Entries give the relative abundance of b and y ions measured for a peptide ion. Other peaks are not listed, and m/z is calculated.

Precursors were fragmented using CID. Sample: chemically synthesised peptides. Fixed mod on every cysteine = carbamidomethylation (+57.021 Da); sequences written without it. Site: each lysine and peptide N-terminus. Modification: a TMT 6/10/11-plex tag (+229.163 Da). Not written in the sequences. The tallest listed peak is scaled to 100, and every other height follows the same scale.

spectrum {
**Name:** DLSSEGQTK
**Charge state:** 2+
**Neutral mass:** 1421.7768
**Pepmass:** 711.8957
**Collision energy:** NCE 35
m/z       INTENSITY label
331.705   2.0       y4++
345.197   80.0      b1
376.276   38.0      y1
439.743   1.0       y6++
458.281   37.0      b2
477.323   40.0      y2
483.259   2.0       y7++
545.313   38.0      b3
605.382   12.0      y3
632.345   21.0      b4
662.403   100.0     y4
761.388   60.0      b5
791.446   26.0      y5
818.409   15.0      b6
878.478   46.0      y6
946.468   33.0      b7
965.510   73.0      y7
1047.516  23.0      b8
1078.594  73.0      y8
}

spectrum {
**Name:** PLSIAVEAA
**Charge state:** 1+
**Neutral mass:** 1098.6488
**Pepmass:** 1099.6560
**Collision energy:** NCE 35
m/z       INTENSITY label
440.307   8.0       b2
527.339   18.0      b3
640.423   27.0      b4
711.460   62.0      b5
810.529   74.0      b6
939.571   100.0     b7
1010.608  88.0      b8
}

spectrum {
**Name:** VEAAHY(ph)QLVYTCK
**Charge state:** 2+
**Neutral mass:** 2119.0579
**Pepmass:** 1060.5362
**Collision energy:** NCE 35
m/z       INTENSITY label
329.239   3.0       b1
376.276   4.0       y1
458.281   14.0      b2
529.318   12.0      b3
536.306   7.0       y2
600.355   15.0      b4
637.354   14.0      y3
737.414   9.0       b5
800.417   39.0      y4
896.421   2.0       y12++
899.486   12.0      y5
980.444   7.0       b6
1012.570  100.0     y6
1108.503  5.0       b7
1140.628  6.0       y7
1221.587  8.0       b8
1320.655  21.0      b9
1383.658  7.0       y8
1483.718  7.0       b10
1520.717  8.0       y9
1591.754  5.0       y10
1662.791  4.0       y11
}

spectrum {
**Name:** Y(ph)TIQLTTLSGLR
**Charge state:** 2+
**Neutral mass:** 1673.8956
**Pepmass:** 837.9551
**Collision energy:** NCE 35
m/z       INTENSITY label
288.203   3.0       y2
345.224   9.0       y3
432.257   21.0      y4
473.200   20.0      b1
494.793   4.0       y9++
545.341   16.0      y5
574.248   21.0      b2
646.388   29.0      y6
687.332   22.0      b3
747.436   46.0      y7
815.390   100.0     b4
860.520   42.0      y8
928.474   40.0      b5
988.579   43.0      y9
1029.522  4.0       b6
1101.663  24.0      y10
1130.570  2.0       b7
1202.710  38.0      y11
1243.654  3.0       b8
1330.686  2.0       b9
1387.707  2.0       b10
1500.791  15.0      b11
}

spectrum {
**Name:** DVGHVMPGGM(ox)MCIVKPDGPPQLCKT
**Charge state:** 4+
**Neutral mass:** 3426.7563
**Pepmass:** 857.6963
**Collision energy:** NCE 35
m/z       INTENSITY label
319.677   17.0      b4++
345.197   8.0       b1
369.211   17.0      b5++
434.731   15.0      b6++
444.266   4.0       b2
477.323   5.0       y2
483.257   2.0       b7++
488.278   2.0       y6++
501.287   13.0      b3
511.768   2.0       b8++
536.805   9.0       y7++
540.279   4.0       b9++
565.315   3.0       y8++
566.992   1.0       y11+++
613.797   14.0      b10++
637.354   14.0      y3
638.346   34.0      b4
671.355   17.0      y10++
679.317   10.0      b11++
691.053   3.0       y14+++
728.712   2.0       b16+++
734.733   1.0       y15+++
737.414   50.0      b5
750.438   12.0      y4
759.332   9.0       b12++
783.745   6.0       y16+++
786.061   5.0       b18+++
802.752   3.0       y17+++
815.874   14.0      b13++
818.412   7.0       b19+++
821.759   7.0       y18+++
865.408   5.0       b14++
868.455   100.0     b6
878.497   3.0       y5
893.449   2.0       b21+++
899.518   49.0      y12++
931.144   12.0      b22+++
956.061   25.0      y13++
965.508   2.0       b7
975.549   15.0      y6
976.499   8.0       y22+++
995.507   1.0       y23+++
1022.529  2.0       b8
1028.529  5.0       y24+++
1036.076  36.0      y14++
1044.037  17.0      b15++
1072.602  7.0       y7
1079.551  2.0       b9
1092.564  10.0      b16++
1101.596  22.0      y15++
1103.573  2.0       b24+++
1129.624  71.0      y8
1150.077  5.0       b17++
1175.114  5.0       y16++
1178.588  7.0       b18++
1203.625  7.0       y17++
1226.586  2.0       b10
1232.135  7.0       y18++
1244.651  6.0       y9
1280.662  52.0      y19++
1341.703  34.0      y10
1346.182  3.0       y20++
}

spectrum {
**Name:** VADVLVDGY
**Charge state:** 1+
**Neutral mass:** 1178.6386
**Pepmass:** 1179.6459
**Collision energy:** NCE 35
m/z       INTENSITY label
400.276   4.0       b2
515.303   49.0      b3
614.371   32.0      b4
727.455   48.0      b5
826.524   41.0      b6
941.551   100.0     b7
998.572   16.0      b8
}